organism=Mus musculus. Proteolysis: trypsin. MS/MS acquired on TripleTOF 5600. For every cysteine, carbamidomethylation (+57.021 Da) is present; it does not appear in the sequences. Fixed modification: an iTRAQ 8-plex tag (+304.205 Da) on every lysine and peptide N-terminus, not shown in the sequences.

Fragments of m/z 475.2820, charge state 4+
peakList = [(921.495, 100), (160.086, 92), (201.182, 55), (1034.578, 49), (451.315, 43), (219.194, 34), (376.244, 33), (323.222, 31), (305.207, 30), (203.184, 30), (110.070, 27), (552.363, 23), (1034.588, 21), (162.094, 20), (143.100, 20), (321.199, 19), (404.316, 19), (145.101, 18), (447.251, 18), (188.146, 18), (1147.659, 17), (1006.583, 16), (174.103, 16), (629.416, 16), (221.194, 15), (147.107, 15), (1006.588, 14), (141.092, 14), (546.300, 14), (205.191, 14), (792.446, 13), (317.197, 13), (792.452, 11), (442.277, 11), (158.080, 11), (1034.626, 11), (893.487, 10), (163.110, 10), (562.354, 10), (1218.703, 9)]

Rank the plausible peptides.
TRTEELIAQTK
ID confidence: near certain, 99%

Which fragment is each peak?
y1+ at 451.32, y2+ at 552.36, b2+ at 562.35, b4+ at 792.45, b5+ at 921.50, a6+ at 1006.58, b6+ at 1034.58, b7+ at 1147.66, b8+ at 1218.70

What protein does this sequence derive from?
Neurolysin, mitochondrial (Nln, Q91YP2), residues 59 to 69.

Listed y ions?
y1 and y2.

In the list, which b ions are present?
b2, b4, b5, b6, b7 and b8.